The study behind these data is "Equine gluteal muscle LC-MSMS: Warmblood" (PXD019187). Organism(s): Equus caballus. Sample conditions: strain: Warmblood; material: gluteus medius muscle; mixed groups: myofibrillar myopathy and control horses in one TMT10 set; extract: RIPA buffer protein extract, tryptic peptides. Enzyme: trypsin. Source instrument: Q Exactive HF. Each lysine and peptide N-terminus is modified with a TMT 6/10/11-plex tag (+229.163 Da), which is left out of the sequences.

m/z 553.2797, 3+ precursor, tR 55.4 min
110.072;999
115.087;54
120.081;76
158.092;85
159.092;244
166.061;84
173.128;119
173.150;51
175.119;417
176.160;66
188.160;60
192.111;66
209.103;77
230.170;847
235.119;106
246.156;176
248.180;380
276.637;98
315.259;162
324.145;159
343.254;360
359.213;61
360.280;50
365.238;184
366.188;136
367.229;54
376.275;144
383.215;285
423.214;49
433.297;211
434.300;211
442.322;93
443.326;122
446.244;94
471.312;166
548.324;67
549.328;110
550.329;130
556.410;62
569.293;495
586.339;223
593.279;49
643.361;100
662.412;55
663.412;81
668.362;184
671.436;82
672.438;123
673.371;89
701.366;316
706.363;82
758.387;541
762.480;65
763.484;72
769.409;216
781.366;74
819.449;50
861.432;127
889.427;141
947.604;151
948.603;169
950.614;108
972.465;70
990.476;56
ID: LQDDGMTVWHAR 99%
Elemental formula: C69[13C]4H113N20[15N]O21S
Precursor error: -4.4 ppm
Intensity explained: 64%
Bond coverage: 11 of 11
From protein: Phosphoinositide phospholipase C (PLCD4, F6QD71)
Order taken from the database: none
Fragment annotation:
  110.072 imm H
  158.092 y1-NH3
  159.092 imm W
  175.119 y1
  192.111 y3(2+)
  209.103 internal HA
  230.170 tag ion
  246.156 y2
  276.637 y4-NH3(2+)
  315.259 a1
  324.145 internal WH
  343.254 b1
  366.188 y3-NH3
  383.215 y3
  423.214 internal VWH
  471.312 b2
  569.293 y4
  586.339 b3
  668.362 y5
  673.371 a4
  701.366 b4
  758.387 b5
  769.409 y6
  861.432 a6
  889.427 b6
  972.465 b7-H2O
  990.476 b7